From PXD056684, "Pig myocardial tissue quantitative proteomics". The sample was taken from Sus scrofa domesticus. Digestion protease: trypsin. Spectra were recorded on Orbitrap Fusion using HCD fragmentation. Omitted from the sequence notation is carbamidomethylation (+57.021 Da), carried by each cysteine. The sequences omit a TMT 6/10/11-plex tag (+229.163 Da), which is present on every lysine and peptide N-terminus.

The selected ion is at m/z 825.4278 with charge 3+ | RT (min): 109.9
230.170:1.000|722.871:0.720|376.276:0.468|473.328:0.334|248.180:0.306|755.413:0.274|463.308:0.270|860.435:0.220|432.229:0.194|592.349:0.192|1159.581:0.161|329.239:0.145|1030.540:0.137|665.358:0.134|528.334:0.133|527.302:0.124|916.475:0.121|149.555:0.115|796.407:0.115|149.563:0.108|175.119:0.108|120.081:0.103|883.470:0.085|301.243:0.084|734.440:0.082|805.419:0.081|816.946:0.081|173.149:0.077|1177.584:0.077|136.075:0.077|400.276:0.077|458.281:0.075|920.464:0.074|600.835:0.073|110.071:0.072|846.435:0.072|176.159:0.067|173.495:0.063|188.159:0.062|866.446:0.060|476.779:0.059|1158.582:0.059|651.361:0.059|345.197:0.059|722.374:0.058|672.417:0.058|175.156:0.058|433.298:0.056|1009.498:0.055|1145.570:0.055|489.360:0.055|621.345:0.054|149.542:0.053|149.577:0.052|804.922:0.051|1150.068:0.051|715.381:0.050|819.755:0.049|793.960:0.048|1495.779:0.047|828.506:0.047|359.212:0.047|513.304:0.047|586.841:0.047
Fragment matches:
120.08	imm F
136.08	imm Y
230.17	tag ion
376.28	y1
432.23	b2
463.31	y2
476.78	b4 2+
527.30	b5 2+
592.35	y3
600.84	b6 2+
665.36	b7 2+
722.87	b8 2+
755.41	y4
796.41	b9 2+
819.76	parent-NH3 3+
860.44	b10 2+
866.45	y5-NH3
883.47	y5
1030.54	y6
1145.57	y7
Best candidate: SDKYTFEN(+0.98)FQYESK
Probability: 99%
Modifications: deamidation on N8 | Chemical formula: C105[13C]12H171N20[15N]3O35 | Precursor error: -0.2 ppm | Intensity explained: 54% | Cleavages seen: 11 of 13 | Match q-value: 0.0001 | Neutral mass: 2473.262 Da